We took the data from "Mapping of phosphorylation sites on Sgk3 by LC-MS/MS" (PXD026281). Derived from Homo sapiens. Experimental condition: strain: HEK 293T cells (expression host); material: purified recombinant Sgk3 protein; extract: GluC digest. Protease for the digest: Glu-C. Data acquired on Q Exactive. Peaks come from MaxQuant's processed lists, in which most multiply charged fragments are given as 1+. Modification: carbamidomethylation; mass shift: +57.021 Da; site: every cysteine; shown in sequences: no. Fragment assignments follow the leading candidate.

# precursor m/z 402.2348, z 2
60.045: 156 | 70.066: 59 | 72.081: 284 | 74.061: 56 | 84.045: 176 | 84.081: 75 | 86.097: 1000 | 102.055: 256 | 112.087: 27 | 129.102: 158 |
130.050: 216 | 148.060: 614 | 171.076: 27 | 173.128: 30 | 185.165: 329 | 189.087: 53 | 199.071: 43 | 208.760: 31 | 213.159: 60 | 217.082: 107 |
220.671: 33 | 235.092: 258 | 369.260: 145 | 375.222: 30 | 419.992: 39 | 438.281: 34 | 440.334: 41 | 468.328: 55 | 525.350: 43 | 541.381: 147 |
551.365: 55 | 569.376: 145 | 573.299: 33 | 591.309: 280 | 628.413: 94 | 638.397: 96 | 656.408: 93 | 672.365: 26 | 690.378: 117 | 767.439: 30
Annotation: 148.06 is y1, 235.09 is y2, 591.31 is y5, 690.38 is y6, 213.16 is b2, 369.26 is b3, 468.33 is b4, 569.38 is b5, 656.41 is b6, 130.05 is y1-H2O, 217.08 is y2-H2O, 573.30 is y5-H2O, 672.37 is y6-H2O, 551.37 is b5-H2O, 638.40 is b6-H2O, 185.17 is a2, 440.33 is a4, 541.38 is a5, 628.41 is a6, 171.08 is int TS-H2O, 189.09 is int TS, 60.05 is imm. S, 72.08 is imm. V, 74.06 is imm. T, 84.05 is imm. E-H2O, 86.10 is imm. L/I, 102.06 is imm. E, 112.09 is imm. R-NH3
Plausible peptides:
#1 LVRVTSE, 99%
Modifications: none; Chemical formula: C34H62N10O12; Monoisotopic mass: 802.4549 Da; Share of listed intensity explained: 89%; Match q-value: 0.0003; Protein: Lysosomal alpha-glucosidase (GAA, P10253); Residues: 889-895; Precursor neutral mass: 802.455 Da; Order not fixed by the main ion series: none